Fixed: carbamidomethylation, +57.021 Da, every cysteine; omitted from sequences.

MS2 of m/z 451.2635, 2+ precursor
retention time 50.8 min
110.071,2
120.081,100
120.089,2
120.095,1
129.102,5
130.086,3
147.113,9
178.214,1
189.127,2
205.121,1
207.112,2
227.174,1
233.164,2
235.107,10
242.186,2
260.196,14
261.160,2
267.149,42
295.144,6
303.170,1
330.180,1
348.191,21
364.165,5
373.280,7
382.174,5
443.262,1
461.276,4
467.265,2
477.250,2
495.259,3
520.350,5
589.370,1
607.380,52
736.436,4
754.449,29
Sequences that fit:
- FFSFLLK: 99%
Precursor mass error: +1.7 ppm
Matched intensity: 96%
Backbone bonds with an ion: 6 of 6
Cleavage: one end was not made by the enzyme
Order not fixed by the main ion series: none
Annotation: 147.113 y1, 260.196 y2, 373.280 y3, 520.350 y4, 607.380 y5, 754.449 y6, 295.144 b2, 382.174 b3, 129.102 y1-H2O, 130.086 y1-NH3, 242.186 y2-H2O, 589.370 y5-H2O, 736.436 y6-H2O, 364.165 b3-H2O, 267.149 a2, 207.112 int(FS-CO), 227.174 int(LL), 233.164 int(FL-CO), 235.107 int(FS), 261.160 int(FL), 330.180 int(SFL-H2O), 348.191 int(SFL), 461.276 int(SFLL), 495.259 int(FSFL), 120.081 imm(F)

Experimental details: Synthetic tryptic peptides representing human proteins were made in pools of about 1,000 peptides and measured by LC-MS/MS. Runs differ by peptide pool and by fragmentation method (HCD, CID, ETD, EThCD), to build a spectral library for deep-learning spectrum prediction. Sample details: run type: standard; material: synthetic tryptic peptide pool. Instrument and fragmentation method: Orbitrap Fusion ETD, HCD. No biological sample was used; the peptides were synthesised.